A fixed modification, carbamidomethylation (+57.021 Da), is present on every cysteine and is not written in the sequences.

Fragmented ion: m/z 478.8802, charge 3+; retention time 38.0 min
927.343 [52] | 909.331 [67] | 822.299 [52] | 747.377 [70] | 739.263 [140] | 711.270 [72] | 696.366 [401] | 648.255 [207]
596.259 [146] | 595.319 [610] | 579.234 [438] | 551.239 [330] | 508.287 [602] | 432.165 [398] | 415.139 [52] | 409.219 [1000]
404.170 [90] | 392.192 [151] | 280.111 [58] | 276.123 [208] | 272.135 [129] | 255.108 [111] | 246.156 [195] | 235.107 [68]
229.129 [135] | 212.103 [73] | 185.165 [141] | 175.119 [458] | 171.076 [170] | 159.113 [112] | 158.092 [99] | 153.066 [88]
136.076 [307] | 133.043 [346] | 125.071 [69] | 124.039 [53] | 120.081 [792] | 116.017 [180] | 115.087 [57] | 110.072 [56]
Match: DRCFCTSVYAR
Chance of being right: 99%
Molecular formula: C59H91N19O19S2; Explained intensity: 81%; Cleavages seen: 9 of 10; Organism: Dicentrarchus labrax; Observed mass: 1433.619 Da
Interpreted peaks: imm(F) 120.081, imm(C(cam)) 133.043, imm(Y) 136.076, y1-NH3 158.092, y1 175.119, y2-NH3 229.129, int YA 235.107, y2 246.156, b2-NH3 255.108, b2 272.135, y3-NH3 392.192, a3 404.170, y3 409.219, b3-NH3 415.139, b3 432.165, y4 508.287, a4 551.239, b4 579.234, y5 595.319, y6 696.366, a5 711.270, b5 739.263, b6-H2O 822.299, b7-H2O 909.331, b7 927.343

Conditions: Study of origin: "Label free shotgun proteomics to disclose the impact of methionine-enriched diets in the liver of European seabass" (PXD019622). Organism of origin: Dicentrarchus labrax. Recorded for this sample: material: liver; time: 85 days of feeding. Proteins were proteolysed with trypsin. Spectra were acquired on Q Exactive.